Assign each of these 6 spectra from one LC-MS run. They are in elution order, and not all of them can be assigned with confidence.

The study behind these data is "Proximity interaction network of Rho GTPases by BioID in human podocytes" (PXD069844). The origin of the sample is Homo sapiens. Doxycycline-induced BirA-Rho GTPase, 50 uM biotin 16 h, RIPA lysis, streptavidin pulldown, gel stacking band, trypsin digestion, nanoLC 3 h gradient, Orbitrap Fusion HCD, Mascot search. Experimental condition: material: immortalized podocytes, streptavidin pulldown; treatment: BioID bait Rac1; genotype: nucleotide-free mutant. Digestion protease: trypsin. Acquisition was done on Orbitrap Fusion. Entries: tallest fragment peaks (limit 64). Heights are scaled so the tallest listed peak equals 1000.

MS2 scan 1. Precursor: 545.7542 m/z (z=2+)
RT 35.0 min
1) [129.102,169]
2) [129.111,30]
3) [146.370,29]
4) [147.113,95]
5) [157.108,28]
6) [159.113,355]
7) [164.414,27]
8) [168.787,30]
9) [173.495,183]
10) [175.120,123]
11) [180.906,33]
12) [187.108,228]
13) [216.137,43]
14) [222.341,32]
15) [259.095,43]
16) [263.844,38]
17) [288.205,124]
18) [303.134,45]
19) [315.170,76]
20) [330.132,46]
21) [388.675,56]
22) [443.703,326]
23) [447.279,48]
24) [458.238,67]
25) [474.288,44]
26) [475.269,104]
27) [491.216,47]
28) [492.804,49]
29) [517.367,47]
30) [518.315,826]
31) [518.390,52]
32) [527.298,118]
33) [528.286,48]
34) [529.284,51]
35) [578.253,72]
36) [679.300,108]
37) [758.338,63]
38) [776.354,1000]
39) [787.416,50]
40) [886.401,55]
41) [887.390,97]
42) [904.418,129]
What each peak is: 129.102 (y1-H2O); 147.113 (y1); 187.108 (y2-NH3); 315.170 (b3); 330.132 (int. EAE); 388.675 (y7++); 758.338 (y7-H2O); 776.354 (y7); 887.390 (b8)
ID: QVSEAEENGK, probability 65%
Observed mass: 1089.494 Da

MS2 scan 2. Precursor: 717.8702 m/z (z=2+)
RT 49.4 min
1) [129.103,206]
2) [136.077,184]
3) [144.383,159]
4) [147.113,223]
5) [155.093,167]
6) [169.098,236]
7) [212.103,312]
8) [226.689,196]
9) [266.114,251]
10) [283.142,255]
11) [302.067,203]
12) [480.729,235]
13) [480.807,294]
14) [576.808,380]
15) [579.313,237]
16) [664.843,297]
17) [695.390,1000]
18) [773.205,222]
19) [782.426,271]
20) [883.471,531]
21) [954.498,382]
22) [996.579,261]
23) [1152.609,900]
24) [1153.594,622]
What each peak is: 169.098 (b2); 212.103 (int. PN); 266.114 (b3-NH3); 283.142 (b3); 576.808 (y12++); 695.390 (y7); 782.426 (y8); 883.471 (y9); 954.498 (y10); 1152.609 (y12)
ID: APNPTATSPPASAPR, probability 90%
Molecular formula: C61H99N19O21
Cleavages seen: 6 of 14
From protein: Coiled-coil domain-containing protein 71 (CCDC71, Q8IV32)
Observed mass: 1433.726 Da
Residues whose order the peaks leave open: A1-P2, P4-T5, P9-R15

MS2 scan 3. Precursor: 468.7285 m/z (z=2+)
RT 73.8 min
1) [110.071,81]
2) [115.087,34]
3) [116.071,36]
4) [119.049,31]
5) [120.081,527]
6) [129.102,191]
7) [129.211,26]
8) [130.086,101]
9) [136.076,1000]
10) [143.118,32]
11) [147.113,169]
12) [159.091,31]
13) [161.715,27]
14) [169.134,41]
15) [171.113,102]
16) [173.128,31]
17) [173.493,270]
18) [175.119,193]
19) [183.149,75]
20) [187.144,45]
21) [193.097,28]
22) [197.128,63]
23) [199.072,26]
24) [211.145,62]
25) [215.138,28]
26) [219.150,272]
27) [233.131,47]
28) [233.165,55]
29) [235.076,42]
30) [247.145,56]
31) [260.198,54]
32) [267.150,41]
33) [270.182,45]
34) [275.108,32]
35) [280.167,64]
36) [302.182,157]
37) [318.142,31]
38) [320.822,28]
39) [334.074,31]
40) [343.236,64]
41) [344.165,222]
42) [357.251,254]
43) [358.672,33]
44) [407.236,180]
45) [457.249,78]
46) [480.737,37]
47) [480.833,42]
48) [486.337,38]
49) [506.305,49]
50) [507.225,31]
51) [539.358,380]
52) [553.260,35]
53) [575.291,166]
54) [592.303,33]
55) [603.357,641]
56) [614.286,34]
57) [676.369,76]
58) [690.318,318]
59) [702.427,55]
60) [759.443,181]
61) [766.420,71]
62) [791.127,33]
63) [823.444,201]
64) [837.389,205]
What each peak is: 120.081 (immonium F); 129.102 (y1-H2O); 130.086 (y1-NH3); 147.113 (y1); 219.150 (a2); 247.145 (b2); 260.198 (y2); 334.074 (int. DGC[Carboxymethyl]); 344.165 (b3-H2O); 357.251 (y3); 575.291 (y5); 690.318 (y6); 837.389 (y7)
ID: VFDGC[Carboxymethyl]PLK, probability 99%
Molecular formula: C42H65N9O13S
Cleavages seen: 6 of 7
From protein: Mitogen-activated protein kinase kinase kinase kinase 5 (MAP4K5, Q9Y4K4)
Observed mass: 935.442 Da
Residues whose order the peaks leave open: G4-C5
Probable second peptide in the scan: IGYPVM[Oxidation]IK, charge 2, m/z 468.76; its peaks: 171.113 (b2); 407.236 (y3); 506.305 (y4); 603.357 (y5); 766.420 (y6); 823.444 (y7)

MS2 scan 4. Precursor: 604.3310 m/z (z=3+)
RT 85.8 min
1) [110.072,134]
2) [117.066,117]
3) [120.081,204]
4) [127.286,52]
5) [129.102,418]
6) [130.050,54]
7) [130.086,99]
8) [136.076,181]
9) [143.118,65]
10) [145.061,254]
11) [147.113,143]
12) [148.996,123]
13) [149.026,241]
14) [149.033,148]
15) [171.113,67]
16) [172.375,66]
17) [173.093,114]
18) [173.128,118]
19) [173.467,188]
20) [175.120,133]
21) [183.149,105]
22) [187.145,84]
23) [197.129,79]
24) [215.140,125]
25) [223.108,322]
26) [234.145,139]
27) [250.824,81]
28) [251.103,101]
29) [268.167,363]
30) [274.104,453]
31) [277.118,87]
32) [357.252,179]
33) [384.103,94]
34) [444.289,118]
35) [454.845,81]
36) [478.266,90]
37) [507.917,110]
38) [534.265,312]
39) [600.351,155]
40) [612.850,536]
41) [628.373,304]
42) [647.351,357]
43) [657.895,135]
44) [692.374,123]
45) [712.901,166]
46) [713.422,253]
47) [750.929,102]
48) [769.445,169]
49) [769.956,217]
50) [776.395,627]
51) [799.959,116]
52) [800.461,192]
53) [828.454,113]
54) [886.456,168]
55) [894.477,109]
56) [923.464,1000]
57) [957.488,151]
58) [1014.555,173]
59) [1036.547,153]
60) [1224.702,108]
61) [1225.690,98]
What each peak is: 117.066 (a2); 129.102 (y1-H2O); 130.086 (y1-NH3); 145.061 (b2); 147.113 (y1); 234.145 (y2); 274.104 (b3); 444.289 (y4); 612.850 (y11++); 628.373 (y6); 712.901 (y13++); 769.445 (y14++); 886.456 (y8); 1014.555 (y9); 1036.547 (b10-H2O); 1224.702 (y11)
ID: SGEISLPIKEEPSPISK, probability 99%
Molecular formula: C80H135N19O28
Cleavages seen: 10 of 16
From protein: Myocardin-related transcription factor B (MRTFB, Q9ULH7)
Observed mass: 1809.971 Da
Residues whose order the peaks leave open: S1-G2, S5-L6, P7-I8, P12-S13, P14-I15

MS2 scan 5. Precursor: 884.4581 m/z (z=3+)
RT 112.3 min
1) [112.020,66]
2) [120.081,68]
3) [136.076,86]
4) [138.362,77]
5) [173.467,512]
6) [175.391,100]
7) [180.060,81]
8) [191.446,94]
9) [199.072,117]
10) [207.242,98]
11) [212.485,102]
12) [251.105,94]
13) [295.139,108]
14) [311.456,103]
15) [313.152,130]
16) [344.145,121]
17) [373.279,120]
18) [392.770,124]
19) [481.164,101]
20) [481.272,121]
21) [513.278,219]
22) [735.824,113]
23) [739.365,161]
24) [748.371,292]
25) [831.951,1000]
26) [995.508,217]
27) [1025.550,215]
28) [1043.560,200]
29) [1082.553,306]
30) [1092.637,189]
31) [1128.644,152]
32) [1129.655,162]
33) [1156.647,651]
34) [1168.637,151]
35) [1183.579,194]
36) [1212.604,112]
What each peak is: 136.076 (immonium Y); 295.139 (int. PSQ-H2O); 313.152 (int. PSQ); 373.279 (y3); 513.278 (b9-H2O++); 739.365 (y13-H2O++); 748.371 (y13++); 995.508 (y8); 1025.550 (b9-H2O); 1043.560 (b9); 1082.553 (y9); 1128.644 (a10); 1129.655 (a10 iso1); 1156.647 (b10); 1183.579 (y10)
ID: SM[Oxidation]LRPLELSLPSQTSYSENEILK, probability 90%
Molecular formula: C115H191N29O40S
Cleavages seen: 6 of 22
From protein: Uveal autoantigen with coiled-coil domains and ankyrin repeats (UACA, Q9BZF9)
Observed mass: 2650.352 Da
Residues whose order the peaks leave open: S1-S9, P11-Q13, Y16-E20, I21-K23

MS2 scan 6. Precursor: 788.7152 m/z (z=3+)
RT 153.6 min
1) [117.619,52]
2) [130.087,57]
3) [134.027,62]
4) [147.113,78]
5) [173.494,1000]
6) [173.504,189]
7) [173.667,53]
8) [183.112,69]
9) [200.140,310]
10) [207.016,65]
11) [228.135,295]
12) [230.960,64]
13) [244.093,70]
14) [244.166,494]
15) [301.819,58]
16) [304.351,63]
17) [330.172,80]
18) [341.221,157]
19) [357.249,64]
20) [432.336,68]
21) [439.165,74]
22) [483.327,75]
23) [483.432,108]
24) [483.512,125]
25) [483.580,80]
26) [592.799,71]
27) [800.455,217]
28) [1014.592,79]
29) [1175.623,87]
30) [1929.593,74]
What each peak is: 130.087 (y1-NH3); 147.113 (y1); 200.140 (a2); 228.135 (b2); 244.093 (int. DQ); 244.166 (y2); 341.221 (b3); 357.249 (y3); 800.455 (y7); 1014.592 (y9)
ID: NLITDIC[Carboxymethyl]TEQC[Carboxymethyl]TLSDQLLPK, probability 90%
Molecular formula: C99H166N24O38S2
Cleavages seen: 7 of 19
From protein: Nck-associated protein 1 (NCKAP1, Q9Y2A7)
Observed mass: 2363.124 Da
Residues whose order the peaks leave open: N1-L2, T4-C11, T12-L13, S14-L17